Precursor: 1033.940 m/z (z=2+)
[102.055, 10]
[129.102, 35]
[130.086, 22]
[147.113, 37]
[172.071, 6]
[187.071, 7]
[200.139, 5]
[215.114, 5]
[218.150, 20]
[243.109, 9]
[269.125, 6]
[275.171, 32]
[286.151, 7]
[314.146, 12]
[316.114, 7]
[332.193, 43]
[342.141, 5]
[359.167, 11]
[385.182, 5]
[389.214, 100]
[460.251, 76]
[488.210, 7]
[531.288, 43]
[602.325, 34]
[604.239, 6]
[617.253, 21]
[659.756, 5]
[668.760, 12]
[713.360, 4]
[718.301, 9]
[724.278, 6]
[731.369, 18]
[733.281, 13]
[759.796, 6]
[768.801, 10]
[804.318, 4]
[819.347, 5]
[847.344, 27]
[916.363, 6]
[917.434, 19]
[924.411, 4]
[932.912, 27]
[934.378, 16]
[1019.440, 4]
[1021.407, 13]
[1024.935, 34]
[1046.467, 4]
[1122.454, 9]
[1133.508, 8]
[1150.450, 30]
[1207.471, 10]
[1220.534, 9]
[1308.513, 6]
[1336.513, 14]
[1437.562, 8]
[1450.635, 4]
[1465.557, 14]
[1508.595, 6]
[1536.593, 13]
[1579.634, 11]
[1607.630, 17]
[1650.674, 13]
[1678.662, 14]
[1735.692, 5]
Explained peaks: imm(E) 102.055, y1-H2O 129.102, y1-NH3 130.086, y1 147.113, internal GGG 172.071, internal EG 187.071, y2-H2O 200.139, y2 218.150, internal AGGG 243.109, y3 275.171, internal RE 286.151, internal EGE 316.114, y4 332.193, b3-NH3 342.141, b3 359.167, y5 389.214, y6 460.251, b4 488.210, y7 531.288, y8 602.325, b11(2+) 604.239, b5 617.253, b12-H2O(2+) 659.756, b12(2+) 668.760, y9-H2O 713.360, b6 718.301, b13-H2O(2+) 724.278, y9 731.369, b13(2+) 733.281, b14-H2O(2+) 759.796, b14(2+) 768.801, b15(2+) 804.318, a7 819.347, b7 847.344, b8-H2O 916.363, y11 917.434, y19(2+) 932.912, b8 934.378, b9 1021.407, precursor-H2O(2+) 1024.935, y12 1046.467, a10 1122.454, y13 1133.508, b10 1150.450, b11 1207.471, y14 1220.534, a12 1308.513, b12 1336.513, a13 1437.562, y16 1450.635, b13 1465.557, a14 1508.595, b14 1536.593, a15 1579.634, b15 1607.630, a16 1650.674, b16 1678.662, b17 1735.692
Proposed sequence: SDREETESSEGEEAAAGGGAK [99%]
Mods: none; Calculated mass: 2065.8672 Da; Backbone bonds with an ion: 19 of 20; Taxon: Homo sapiens

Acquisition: Species: Homo sapiens. Recorded for this sample: clinical group: histologically normal; time: adult; material: adrenal gland; extract: basic reversed-phase peptide fractionation; method: basic reversed-phase fractionation, LTQ Orbitrap Velos; fraction: 15. Protease for the digest: trypsin. Ions fragmented via HCD.